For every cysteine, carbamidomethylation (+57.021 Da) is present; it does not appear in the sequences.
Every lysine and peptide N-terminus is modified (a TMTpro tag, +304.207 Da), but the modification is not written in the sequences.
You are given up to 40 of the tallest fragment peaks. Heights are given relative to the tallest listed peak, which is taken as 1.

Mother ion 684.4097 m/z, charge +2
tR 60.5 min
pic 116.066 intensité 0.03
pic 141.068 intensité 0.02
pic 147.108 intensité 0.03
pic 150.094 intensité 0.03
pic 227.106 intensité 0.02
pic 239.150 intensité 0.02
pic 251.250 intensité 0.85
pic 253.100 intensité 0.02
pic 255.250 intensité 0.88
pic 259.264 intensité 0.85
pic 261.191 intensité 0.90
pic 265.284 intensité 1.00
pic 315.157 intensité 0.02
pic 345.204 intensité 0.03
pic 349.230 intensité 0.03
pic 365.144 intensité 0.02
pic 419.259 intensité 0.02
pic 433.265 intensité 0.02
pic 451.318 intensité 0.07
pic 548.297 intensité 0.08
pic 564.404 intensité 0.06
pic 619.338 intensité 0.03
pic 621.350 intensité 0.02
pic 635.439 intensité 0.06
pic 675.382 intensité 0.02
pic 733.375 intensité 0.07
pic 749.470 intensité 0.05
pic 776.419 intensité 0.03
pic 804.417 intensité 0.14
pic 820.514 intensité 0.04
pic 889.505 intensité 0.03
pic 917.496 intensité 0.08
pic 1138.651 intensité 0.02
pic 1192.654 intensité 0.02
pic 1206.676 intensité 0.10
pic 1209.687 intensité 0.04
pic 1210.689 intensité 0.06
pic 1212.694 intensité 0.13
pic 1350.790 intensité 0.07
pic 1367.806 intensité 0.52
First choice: NEANAIK
ID confidence: 90%
Modified residues: only the fixed ones
Formula: C47[13C]14H104N12[15N]4O18
Calculated mass: 1366.8066 Da
Intensity explained: 20%
Bonds covered: 6 of 6
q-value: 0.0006
Precursor neutral mass: 1366.805 Da
Order not fixed by the main ion series: none
Peaks accounted for:
pic 116.066 intensité 0.03 ?
pic 141.068 intensité 0.02 ?
pic 147.108 intensité 0.03 ?
pic 150.094 intensité 0.03 ?
pic 227.106 intensité 0.02 ?
pic 239.150 intensité 0.02 ?
pic 251.250 intensité 0.85 ?
pic 253.100 intensité 0.02 ?
pic 255.250 intensité 0.88 ?
pic 259.264 intensité 0.85 ?
pic 261.191 intensité 0.90 ?
pic 265.284 intensité 1.00 ?
pic 315.157 intensité 0.02 ?
pic 345.204 intensité 0.03 ?
pic 349.230 intensité 0.03 ?
pic 365.144 intensité 0.02 ?
pic 419.259 intensité 0.02 b1+
pic 433.265 intensité 0.02 ?
pic 451.318 intensité 0.07 y1+
pic 548.297 intensité 0.08 b2+
pic 564.404 intensité 0.06 y2+
pic 619.338 intensité 0.03 b3+
pic 621.350 intensité 0.02 ?
pic 635.439 intensité 0.06 y3+
pic 675.382 intensité 0.02 ?
pic 733.375 intensité 0.07 b4+
pic 749.470 intensité 0.05 y4+
pic 776.419 intensité 0.03 a5+
pic 804.417 intensité 0.14 b5+
pic 820.514 intensité 0.04 y5+
pic 889.505 intensité 0.03 a6+
pic 917.496 intensité 0.08 b6+
pic 1138.651 intensité 0.02 ?
pic 1192.654 intensité 0.02 ?
pic 1206.676 intensité 0.10 ?
pic 1209.687 intensité 0.04 ?
pic 1210.689 intensité 0.06 ?
pic 1212.694 intensité 0.13 ?
pic 1350.790 intensité 0.07 ?
pic 1367.806 intensité 0.52 precursor+

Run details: The sample was taken from Cricetulus griseus. Sample conditions: run type: fraction series; strain: CHO-K1 GS; material: cells; extract: tryptic peptides, high pH reversed-phase fraction; fraction: fraction 2. The proteins were cleaved with trypsin. Measurements were performed with timsTOF Pro as the instrument.